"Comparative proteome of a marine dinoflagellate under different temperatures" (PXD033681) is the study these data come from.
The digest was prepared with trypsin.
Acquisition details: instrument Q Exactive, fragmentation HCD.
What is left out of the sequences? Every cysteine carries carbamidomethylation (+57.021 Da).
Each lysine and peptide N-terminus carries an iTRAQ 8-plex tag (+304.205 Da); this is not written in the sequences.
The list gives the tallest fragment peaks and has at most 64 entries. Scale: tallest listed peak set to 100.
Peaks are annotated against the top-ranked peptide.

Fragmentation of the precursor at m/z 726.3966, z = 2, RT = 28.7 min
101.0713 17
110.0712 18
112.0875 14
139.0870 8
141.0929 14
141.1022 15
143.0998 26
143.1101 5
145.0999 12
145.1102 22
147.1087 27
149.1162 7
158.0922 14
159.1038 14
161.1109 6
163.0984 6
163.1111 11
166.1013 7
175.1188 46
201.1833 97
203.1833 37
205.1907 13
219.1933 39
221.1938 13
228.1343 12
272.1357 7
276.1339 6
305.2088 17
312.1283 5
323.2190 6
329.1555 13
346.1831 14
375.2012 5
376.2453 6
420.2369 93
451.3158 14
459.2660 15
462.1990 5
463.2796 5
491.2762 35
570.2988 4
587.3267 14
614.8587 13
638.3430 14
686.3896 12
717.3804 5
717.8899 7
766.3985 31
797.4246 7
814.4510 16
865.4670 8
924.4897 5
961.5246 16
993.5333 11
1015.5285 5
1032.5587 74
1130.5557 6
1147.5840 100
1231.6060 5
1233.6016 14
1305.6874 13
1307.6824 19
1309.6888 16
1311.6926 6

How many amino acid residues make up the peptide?
A total of 10 residues.

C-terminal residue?
Residue: arginine (R).

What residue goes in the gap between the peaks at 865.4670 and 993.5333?
The interval measures 128.0663 and matches glutamine (Q), residue mass 128.0586.

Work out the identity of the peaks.
immonium Q 101.0713, immonium R-NH3 112.0875, y1-NH3+ 158.0922, y1+ 175.1188, y2-NH3+ 272.1357, y3-NH3+ 329.1555, y3+ 346.1831, internal FQV 375.2012, b1+ 420.2369, y4+ 459.2660, a2+ 463.2796, b2+ 491.2762, y5-NH3+ 570.2988, y5+ 587.3267, b3+ 638.3430, y6+ 686.3896, p-NH3++ 717.8899, b4+ 766.3985, y7-NH3+ 797.4246, y7+ 814.4510, b5+ 865.4670, y8+ 961.5246, b6+ 993.5333, y9-NH3+ 1015.5285, y9+ 1032.5587

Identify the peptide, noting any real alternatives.
1) DAFQVQIGNR, confident

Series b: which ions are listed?
b1, b2, b3, b4, b5 and b6.

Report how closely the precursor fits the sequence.
That is an error of -3.4 ppm, since the calculated m/z is 726.3990.